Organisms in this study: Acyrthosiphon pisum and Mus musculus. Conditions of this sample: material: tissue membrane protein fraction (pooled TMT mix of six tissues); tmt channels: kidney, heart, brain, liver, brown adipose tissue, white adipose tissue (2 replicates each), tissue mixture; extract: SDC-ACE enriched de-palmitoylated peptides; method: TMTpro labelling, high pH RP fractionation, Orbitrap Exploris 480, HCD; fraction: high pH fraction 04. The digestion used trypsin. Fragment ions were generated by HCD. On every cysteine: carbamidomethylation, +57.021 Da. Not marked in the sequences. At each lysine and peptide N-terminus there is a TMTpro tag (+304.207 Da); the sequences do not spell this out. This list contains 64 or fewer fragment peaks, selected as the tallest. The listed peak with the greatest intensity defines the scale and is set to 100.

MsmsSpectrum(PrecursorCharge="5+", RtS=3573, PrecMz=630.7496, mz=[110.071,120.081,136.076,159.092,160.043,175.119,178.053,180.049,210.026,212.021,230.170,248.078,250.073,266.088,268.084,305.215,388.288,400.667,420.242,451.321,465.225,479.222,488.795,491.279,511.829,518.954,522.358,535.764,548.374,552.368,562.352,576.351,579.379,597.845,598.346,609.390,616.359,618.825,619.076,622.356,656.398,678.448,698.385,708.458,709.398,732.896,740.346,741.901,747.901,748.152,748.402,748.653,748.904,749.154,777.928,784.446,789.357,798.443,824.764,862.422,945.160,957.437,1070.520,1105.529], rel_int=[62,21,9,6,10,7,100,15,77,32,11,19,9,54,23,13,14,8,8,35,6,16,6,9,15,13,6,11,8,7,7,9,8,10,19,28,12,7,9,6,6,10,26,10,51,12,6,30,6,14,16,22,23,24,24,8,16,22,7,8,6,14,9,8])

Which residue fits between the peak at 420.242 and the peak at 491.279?
Subtraction gives 71.037, which matches the residue mass of alanine (A) (71.037).

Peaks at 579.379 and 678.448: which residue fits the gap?
Observed 99.069, residue mass 99.068, matched to valine (V).

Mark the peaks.
110.071 [imm(H)], 709.398 [y9^2+], 451.321 [y1], 741.901 [b8^2+], 698.385 [b7^2+], 777.928 [y10^2+], 798.443 [b9^2+], 511.829 [b4^2+], 518.954 [y10^3+], 305.215 [tag ion], 616.359 [y8^2+], 732.896 [b8-18^2+], 678.448 [y3], 491.279 [b2], 576.351 [b5^2+], 420.242 [b1], 579.379 [y2], 562.352 [a3], 824.764 [b16^3+], 159.092 [imm(W)]

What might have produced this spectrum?
- DAVKEEDSLHWQRPGDVQK [0.99]

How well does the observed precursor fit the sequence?
That is an error of +0.9 ppm, since the calculated m/z is 630.7490.

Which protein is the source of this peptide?
Pregnancy zone protein (Pzp, Q61838, Mus musculus), residues 1185 to 1203.